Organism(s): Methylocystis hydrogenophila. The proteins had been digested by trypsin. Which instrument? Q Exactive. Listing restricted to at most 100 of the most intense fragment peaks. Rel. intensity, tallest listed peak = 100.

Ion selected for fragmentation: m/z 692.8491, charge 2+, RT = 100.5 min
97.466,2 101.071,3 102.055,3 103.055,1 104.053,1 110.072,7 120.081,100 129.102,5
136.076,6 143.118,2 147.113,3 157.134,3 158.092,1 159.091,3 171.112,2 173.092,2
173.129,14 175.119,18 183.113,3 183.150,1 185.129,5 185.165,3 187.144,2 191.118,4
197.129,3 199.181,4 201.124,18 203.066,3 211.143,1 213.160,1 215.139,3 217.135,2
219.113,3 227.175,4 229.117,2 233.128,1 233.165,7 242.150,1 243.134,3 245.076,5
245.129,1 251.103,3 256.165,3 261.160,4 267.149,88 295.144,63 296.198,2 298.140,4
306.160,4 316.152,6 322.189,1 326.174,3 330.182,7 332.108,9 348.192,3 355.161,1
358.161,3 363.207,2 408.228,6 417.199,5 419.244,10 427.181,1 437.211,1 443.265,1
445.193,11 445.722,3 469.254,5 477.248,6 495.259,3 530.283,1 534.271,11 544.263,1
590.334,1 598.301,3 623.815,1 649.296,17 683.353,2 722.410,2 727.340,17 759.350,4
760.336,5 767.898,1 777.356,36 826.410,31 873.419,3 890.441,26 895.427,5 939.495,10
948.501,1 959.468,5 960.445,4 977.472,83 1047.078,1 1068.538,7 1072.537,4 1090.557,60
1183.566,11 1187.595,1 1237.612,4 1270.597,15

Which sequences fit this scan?
FFLSLQDDLMR
P(correct): 99%

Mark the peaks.
101.071 [Q immonium] | 104.053 [M immonium] | 120.081 [F immonium] | 158.092 [y1-NH3] | 173.129 [int LS-CO] | 175.119 [y1] | 183.113 [int LS-H2O] | 201.124 [int LS] | 229.117 [int DL] | 233.165 [int FL-CO] | 242.150 [int LQ] | 261.160 [int FL] | 267.149 [a2] | 295.144 [b2] | 306.160 [y2] | 330.182 [int FLS-H2O] | 348.192 [int FLS] | 408.228 [b3] | 419.244 [y3] | 437.211 [y7-NH3++] | 445.722 [y7++] | 477.248 [b4-H2O] | 495.259 [b4] | 534.271 [y4] | 590.334 [b5-H2O] | 649.296 [y5] | 759.350 [y6-H2O] | 760.336 [y6-NH3] | 777.356 [y6] | 873.419 [y7-NH3] | 890.441 [y7] | 959.468 [y8-H2O] | 960.445 [y8-NH3] | 977.472 [y8] | 1072.537 [y9-H2O] | 1090.557 [y9]

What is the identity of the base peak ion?
m/z 120.081 is assigned as F immonium, that is, the immonium ion of phenylalanine.

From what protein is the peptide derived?
Protein translocase subunit SecA (secA, A0A9W6GS15, Methylocystis echinoides), residues 603 to 613; it is shared, with other genes numbering 1.

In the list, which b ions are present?
b2, b3 and b4.

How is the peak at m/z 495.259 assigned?
For m/z 495.259, the assignment is b4: the first 4 residues (FFLS), charge 1+.